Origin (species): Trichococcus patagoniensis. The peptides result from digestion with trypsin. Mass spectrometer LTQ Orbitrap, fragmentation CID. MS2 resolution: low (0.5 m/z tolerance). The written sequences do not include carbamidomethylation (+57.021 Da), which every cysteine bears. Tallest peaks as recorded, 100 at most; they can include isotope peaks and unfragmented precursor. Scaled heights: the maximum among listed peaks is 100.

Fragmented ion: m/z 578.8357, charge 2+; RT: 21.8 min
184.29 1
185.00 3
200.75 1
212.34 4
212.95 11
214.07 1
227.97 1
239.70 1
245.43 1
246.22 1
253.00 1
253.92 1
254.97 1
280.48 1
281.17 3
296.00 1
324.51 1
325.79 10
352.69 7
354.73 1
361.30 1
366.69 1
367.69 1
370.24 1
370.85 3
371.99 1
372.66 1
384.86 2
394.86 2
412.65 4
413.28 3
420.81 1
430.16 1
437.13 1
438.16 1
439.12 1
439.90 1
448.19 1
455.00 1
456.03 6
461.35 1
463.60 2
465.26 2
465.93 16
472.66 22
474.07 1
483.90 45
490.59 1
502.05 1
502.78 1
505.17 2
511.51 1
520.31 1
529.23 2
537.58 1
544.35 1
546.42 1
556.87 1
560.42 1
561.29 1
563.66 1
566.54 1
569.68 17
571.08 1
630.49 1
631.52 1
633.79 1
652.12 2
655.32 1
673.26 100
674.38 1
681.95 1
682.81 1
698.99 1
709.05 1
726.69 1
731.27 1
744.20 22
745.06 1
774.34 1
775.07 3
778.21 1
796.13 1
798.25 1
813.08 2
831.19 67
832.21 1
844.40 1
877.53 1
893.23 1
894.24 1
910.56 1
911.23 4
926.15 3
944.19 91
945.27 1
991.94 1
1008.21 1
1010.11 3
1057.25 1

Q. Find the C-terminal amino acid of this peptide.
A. Residue: lysine (K).

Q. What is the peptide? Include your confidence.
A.
  VLLSAPAGSDVK - very high

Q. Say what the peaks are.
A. 185.00 is a2 | 212.95 is b2 | 325.79 is b3 | 413.28 is b4 | 456.03 is a5 | 463.60 is y10-H2O^2+ | 465.93 is b5-H2O | 472.66 is y10^2+ | 483.90 is b5 | 529.23 is y11^2+ | 569.68 is parent-H2O^2+ | 673.26 is y7 | 674.38 is y7 isotope | 744.20 is y8 | 745.06 is y8 isotope | 831.19 is y9 | 832.21 is y9 isotope | 911.23 is b10 | 926.15 is y10-H2O | 944.19 is y10 | 945.27 is y10 isotope | 1010.11 is b11